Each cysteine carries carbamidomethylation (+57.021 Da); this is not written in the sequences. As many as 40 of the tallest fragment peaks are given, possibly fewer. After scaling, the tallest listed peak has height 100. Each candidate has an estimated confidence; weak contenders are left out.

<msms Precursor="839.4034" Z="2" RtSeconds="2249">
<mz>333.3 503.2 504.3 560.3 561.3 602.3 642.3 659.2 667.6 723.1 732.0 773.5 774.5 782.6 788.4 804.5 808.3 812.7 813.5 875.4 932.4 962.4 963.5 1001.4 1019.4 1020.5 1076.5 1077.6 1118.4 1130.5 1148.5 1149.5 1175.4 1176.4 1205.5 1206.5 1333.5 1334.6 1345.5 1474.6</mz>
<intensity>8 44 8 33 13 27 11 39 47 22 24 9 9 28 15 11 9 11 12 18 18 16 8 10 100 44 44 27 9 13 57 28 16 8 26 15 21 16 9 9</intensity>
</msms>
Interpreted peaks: none made
Suggested sequence: no peptide assigned
Measured neutral mass: 1676.792 Da

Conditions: Sample source (organism): Pseudomonas putida KT2440. Conditions of this sample: strain: KT2440; material: soluble cell lysate, Ni-Sepharose eluate; treatment: His6-PhaF bait pull-down; medium: M63 nitrogen-limited minimal medium with 15 mM sodium octanoate; time: 24 hours; extract: Ni-Sepharose affinity elution. Proteolysis: trypsin. The peptide ions were fragmented by CID; the mass spectrometer was LTQ Orbitrap Velos. Expect fragment mass errors of up to 0.5 m/z.